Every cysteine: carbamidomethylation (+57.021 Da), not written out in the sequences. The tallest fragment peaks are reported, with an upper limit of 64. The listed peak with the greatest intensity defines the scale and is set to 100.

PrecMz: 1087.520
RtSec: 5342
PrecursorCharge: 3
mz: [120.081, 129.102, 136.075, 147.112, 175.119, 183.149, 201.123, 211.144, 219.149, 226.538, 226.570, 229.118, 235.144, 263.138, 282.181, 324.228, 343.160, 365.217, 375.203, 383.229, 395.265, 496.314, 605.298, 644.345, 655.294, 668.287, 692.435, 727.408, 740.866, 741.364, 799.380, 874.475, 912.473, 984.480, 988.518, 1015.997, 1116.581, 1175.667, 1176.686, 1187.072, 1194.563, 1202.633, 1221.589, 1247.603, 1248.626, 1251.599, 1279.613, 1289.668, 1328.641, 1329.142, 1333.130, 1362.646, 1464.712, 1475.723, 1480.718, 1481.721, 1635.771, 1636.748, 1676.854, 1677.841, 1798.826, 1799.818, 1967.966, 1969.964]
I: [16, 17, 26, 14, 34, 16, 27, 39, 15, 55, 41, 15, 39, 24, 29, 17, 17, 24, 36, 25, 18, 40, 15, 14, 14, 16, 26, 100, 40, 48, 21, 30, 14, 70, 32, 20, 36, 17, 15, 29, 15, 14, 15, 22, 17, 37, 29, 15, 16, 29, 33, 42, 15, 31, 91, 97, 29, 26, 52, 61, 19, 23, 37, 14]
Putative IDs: {"YVADGVVDTEMIPVESEHSAMSAVVGAAAAGAR": "90%"}
Modified residues: none
Chemical formula: C138H222N38O49S2
Monoisotopic mass: 3259.5489 Da
Bond coverage: 8 of 32
Source protein: Pyruvate synthase subunit PorA (Ferpe_1201, H9UCP6)
Order taken from the database: Y1-V2, A3-V6, V7-D8, T9-I12, P13-H18, A20-V25, G26-A32
Fragment matches: 984.480 is y21++, 235.144 is a2, 1967.966 is y21, 175.119 is y1, 1329.142 is y27++ iso1, 136.075 is immonium Y, 263.138 is b2, 1328.641 is y27++, 605.298 is b6, 1221.589 is y25++, 1289.668 is y15, 644.345 is y8, 1202.633 is y14
Further peaks fit a co-eluting peptide: VFQYCLDMQNFPQEVVR (2+), giving 375.203 is b3, 727.408 is y6, 874.475 is y7, 988.518 is y8, 1116.581 is y9, 1362.646 is y11, 1475.723 is y12, 1635.771 is y13, 1798.826 is y14

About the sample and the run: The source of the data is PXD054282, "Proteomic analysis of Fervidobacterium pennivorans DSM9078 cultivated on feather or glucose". Derived from Fervidobacterium pennivorans DSM 9078. Conditions of this sample: strain: DSM 9078; genome: CP003260. Proteolysis was carried out with trypsin. Acquisition was done on Orbitrap Exploris 480.